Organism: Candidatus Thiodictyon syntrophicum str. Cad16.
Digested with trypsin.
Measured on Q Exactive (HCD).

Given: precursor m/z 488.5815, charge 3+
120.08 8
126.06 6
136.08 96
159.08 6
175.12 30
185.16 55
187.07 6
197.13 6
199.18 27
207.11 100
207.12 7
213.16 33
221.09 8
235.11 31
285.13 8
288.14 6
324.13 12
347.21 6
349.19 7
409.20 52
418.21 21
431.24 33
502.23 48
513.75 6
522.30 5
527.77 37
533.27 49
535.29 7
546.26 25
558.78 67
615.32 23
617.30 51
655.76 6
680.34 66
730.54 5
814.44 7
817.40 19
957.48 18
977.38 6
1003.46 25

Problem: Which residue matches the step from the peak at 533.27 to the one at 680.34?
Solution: They sit 147.07 apart, and that matches phenylalanine (F) (residue mass 147.07).

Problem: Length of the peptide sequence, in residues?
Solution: 13 amino acid residues.

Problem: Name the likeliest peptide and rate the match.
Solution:
- AYILGEHFGEATR (confident)

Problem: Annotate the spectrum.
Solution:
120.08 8 immonium F
126.06 6 ?
136.08 96 immonium Y
159.08 6 int. GE-CO
175.12 30 y1
185.16 55 ?
187.07 6 int. GE
197.13 6 ?
199.18 27 ?
207.11 100 a2
207.12 7 ?
213.16 33 ?
221.09 8 ?
235.11 31 b2
285.13 8 int. HF
288.14 6 ?
324.13 12 int. GEH
347.21 6 y3
349.19 7 ?
409.20 52 y7²⁺
418.21 21 ?
431.24 33 ?
502.23 48 y9²⁺
513.75 6 ?
522.30 5 ?
527.77 37 ?
533.27 49 y5
535.29 7 ?
546.26 25 ?
558.78 67 y10²⁺
615.32 23 y11²⁺
617.30 51 ?
655.76 6 ?
680.34 66 y6
730.54 5 ?
814.44 7 ?
817.40 19 y7
957.48 18 ?
977.38 6 ?
1003.46 25 y9
Further peaks fit a co-eluting peptide: VIVPPPGSVADANAR [z=3] - b2 213.16, y4 431.24, y5 546.26, y6 617.30, y10 957.48